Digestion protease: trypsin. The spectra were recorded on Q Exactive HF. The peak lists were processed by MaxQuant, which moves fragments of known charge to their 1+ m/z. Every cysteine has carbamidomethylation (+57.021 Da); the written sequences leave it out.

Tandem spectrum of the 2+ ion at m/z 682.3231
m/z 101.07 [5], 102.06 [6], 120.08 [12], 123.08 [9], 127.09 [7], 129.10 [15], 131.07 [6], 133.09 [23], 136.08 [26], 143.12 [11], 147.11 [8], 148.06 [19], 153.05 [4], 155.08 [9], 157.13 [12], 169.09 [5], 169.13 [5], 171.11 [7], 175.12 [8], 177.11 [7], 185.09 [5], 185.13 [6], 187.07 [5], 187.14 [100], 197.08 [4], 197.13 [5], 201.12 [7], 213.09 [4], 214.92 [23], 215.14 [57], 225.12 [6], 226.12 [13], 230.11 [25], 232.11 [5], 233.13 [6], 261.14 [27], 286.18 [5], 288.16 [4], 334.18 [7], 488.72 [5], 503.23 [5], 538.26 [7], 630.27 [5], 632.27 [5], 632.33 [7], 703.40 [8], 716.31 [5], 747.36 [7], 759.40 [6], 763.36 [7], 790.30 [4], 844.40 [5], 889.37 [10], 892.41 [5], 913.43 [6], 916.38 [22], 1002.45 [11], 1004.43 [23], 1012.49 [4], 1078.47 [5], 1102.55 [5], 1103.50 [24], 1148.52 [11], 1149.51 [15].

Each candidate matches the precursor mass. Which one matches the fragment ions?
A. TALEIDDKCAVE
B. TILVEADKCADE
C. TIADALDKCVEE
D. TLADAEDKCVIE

The answer is D. b and y ions matched: 3 for A, 3 for B, 6 for C and 12 for D.

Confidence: 99%
Peaks accounted for:
a2	187.14
b2	215.14
y2	261.14
b10	1103.50
b9	1004.43
y1	148.06
y10	1149.51
int. LA-CO	157.13
y6	763.36
immonium E	102.06
int. LA	185.13
b7	716.31
int. AD	187.07
b8	844.40
b3	286.18
y7	892.41
b2-H2O	197.13
y9	1078.47
int. DKCV	503.23